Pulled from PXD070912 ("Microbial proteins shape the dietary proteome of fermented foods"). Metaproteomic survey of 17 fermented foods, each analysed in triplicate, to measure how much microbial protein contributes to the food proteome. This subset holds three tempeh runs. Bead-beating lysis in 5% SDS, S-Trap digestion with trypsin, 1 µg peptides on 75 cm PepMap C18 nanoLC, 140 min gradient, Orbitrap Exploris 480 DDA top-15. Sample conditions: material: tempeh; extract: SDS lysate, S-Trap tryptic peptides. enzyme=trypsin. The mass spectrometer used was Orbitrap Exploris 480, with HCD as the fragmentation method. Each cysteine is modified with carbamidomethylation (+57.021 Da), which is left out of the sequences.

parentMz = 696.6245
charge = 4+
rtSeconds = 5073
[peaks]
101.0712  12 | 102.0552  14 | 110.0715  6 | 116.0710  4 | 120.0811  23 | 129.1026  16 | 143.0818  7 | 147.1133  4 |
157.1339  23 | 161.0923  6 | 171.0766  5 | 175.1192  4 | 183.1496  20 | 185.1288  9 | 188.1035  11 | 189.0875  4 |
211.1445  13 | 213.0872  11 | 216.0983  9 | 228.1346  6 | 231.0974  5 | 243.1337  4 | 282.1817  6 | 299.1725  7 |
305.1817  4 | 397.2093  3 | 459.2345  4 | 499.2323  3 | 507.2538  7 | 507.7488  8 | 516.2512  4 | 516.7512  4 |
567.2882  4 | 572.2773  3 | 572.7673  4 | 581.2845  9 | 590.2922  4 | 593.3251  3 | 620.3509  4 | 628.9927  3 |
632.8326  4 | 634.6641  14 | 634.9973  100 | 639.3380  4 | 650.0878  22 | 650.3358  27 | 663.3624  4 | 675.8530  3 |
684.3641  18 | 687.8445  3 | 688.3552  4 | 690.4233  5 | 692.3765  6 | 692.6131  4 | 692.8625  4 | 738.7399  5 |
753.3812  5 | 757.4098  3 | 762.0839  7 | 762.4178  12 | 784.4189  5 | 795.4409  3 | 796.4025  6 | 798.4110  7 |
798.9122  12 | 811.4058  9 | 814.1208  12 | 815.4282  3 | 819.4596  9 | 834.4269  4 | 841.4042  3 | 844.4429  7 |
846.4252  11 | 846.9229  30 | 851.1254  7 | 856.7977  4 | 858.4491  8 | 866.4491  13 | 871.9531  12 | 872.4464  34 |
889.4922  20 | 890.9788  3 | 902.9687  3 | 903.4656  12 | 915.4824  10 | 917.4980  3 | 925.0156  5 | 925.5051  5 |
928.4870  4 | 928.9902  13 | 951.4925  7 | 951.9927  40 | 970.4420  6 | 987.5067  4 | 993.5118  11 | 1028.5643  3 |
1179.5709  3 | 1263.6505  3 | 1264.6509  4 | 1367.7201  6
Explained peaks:
101.0712 → immonium Q
110.0715 → immonium H
120.0811 → immonium F
175.1192 → y1
188.1035 → a2
216.0983 → b2
459.2345 → b10-H2O²⁺
593.3251 → y16³⁺
620.3509 → y5
675.8530 → y12-NH3²⁺
684.3641 → y12²⁺
757.4098 → y6
762.0839 → y22³⁺
762.4178 → y22³⁺ isotope
784.4189 → y14²⁺
798.4110 → b9
814.1208 → y24³⁺
844.4429 → y7
856.7977 → y25³⁺
889.4922 → y16²⁺
915.4824 → y8
925.0156 → y17²⁺
1028.5643 → y9
1367.7201 → y12
Hits:
- NTQGVAGLGHAPISLPNQLASHFGLQR (0.99)
Modified residues: none
Formula: C122H195N39O36
Mass error: +2.2 ppm
Intensity explained: 22%
Bond coverage: 14 of 26
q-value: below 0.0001
Residues whose order the peaks leave open: N1-T2, G4-V5, A6-G9, P12-I13, S14-L15, P16-Q18, F23-Q26